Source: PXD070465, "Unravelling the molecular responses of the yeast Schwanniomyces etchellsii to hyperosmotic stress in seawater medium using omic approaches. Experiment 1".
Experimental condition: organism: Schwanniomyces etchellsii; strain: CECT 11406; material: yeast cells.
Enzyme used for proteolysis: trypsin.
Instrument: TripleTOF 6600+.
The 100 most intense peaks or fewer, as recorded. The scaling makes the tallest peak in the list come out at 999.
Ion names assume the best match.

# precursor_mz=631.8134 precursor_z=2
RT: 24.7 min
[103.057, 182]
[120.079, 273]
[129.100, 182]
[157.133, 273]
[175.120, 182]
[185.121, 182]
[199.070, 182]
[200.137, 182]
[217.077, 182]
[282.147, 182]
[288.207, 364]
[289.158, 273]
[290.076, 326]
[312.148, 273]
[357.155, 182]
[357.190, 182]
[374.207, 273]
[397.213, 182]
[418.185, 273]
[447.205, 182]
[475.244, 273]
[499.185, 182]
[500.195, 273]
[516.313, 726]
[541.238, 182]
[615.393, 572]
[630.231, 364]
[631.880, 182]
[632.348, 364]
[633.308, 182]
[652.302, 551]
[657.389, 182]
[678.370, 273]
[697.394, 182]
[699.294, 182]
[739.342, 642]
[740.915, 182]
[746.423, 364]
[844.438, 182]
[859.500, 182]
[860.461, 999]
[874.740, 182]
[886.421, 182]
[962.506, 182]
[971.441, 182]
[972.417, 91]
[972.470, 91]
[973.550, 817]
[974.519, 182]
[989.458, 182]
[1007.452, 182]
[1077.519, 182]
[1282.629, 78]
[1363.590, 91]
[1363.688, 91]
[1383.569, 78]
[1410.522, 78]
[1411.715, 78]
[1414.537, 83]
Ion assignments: 860.461 (y7), 973.550 (y8), 516.313 (y4), 615.393 (y5), 288.207 (y2), 746.423 (y6), 290.076 (b2), 175.120 (y1)
Interpretation: EC[Carbamidomethyl]LNMVEVLR
Match confidence: very high, 99%
Formula: C52H91N15O17S2; Calculated mass: 1261.6159 Da; Precursor mass error: -2.9 ppm; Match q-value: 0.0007; Observed mass: 1261.612 Da